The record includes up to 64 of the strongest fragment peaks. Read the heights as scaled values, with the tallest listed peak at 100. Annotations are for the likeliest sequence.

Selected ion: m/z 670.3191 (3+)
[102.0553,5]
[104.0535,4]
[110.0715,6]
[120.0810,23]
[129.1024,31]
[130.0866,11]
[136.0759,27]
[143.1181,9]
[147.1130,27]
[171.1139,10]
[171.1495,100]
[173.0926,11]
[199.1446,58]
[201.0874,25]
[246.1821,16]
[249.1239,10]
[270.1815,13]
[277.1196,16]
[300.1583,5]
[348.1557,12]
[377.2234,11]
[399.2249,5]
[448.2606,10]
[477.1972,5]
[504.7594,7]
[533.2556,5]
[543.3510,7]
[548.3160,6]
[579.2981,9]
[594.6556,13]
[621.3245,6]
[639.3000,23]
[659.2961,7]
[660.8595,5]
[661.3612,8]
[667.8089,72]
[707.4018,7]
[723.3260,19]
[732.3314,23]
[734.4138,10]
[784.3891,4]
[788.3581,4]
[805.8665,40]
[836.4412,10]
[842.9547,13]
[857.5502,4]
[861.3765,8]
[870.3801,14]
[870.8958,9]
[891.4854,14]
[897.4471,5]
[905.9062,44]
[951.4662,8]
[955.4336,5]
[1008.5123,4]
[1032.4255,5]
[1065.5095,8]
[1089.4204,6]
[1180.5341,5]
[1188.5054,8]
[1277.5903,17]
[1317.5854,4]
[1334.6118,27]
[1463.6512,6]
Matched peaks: immonium E 102.0553, immonium M 104.0535, immonium F 120.0810, y1-H2O 129.1024, y1-NH3 130.0866, int. VA-CO 143.1181, y1 147.1130, int. VA 171.1139, a2 171.1495, int. AE-CO 173.0926, b2 199.1446, int. AE 201.0874, y2 246.1821, int. EF-CO 249.1239, b3 270.1815, int. EF 277.1196, int. VAE 300.1583, int. AEF 348.1557, y3 377.2234, b4 399.2249, y4 448.2606, int. AEFE 477.1972, y9++ 533.2556, y5 579.2981, y11++ 639.3000, y12-NH3++ 659.2961, y12++ 667.8089, y6 707.4018, y13-H2O++ 723.3260, y13++ 732.3314, y14++ 805.8665, y7 836.4412, y15-H2O++ 861.3765, y15++ 870.3801, y16++ 905.9062, y8 951.4662, y17++ 955.4336, y9 1065.5095, y10 1180.5341, y11 1277.5903, y12-NH3 1317.5854, y12 1334.6118, y13 1463.6512
Putative IDs: {"VVAEFEGPDNDEKMAMVK": "99%"}
PTMs: none
Elemental formula: C86H137N21O30S2
Calculated mass: 2007.9282 Da
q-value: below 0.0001
Species: Methanococcus maripaludis

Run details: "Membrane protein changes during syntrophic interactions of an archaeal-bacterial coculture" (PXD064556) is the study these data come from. Species in the dataset: Nitratidesulfovibrio vulgaris str. Hildenborough and Methanococcus maripaludis S2. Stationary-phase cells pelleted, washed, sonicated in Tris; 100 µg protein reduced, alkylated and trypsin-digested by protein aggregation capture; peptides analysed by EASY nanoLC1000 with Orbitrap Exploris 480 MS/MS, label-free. Sample details: treatment: monoculture; material: whole cells; medium: CCMA medium, anaerobic, 37 °C; time: stationary phase. The peptides result from digestion with trypsin. The peptide ions were fragmented by HCD; the mass spectrometer was Orbitrap Exploris 480.